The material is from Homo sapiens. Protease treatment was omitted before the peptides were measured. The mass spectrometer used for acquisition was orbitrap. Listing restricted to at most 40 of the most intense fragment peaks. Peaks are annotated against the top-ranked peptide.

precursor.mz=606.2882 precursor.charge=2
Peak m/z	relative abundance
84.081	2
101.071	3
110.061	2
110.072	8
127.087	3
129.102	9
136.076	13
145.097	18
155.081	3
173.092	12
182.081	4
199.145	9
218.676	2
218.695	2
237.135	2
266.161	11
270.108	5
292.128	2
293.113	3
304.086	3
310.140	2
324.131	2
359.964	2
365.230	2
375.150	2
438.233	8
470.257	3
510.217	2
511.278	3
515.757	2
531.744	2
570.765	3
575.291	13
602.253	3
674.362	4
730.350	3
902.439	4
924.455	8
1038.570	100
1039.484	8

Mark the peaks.
- y1+, 182.08
- y2+, 310.14
- y3+, 438.23
- y4+, 575.29
- y5+, 674.36
- y7+, 924.46
- y8+, 1039.48
- y9++, 570.77
- b2+, 173.09
- b4+, 375.15
- b8+, 902.44
- b9++, 515.76
- y2-H2O+, 292.13
- y2-NH3+, 293.11
- b2-H2O+, 155.08
- b3-H2O+, 270.11
- a2+, 145.10
- int VH, 237.14
- int HK, 266.16
- int VHK, 365.23
- K-NH3 immonium, 84.08
- Q immonium, 101.07
- H immonium, 110.07
- Y immonium, 136.08

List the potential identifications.
- ATDSYVHKQY (very strong, 99%)

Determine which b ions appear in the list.
b2, b4, b8 and b9.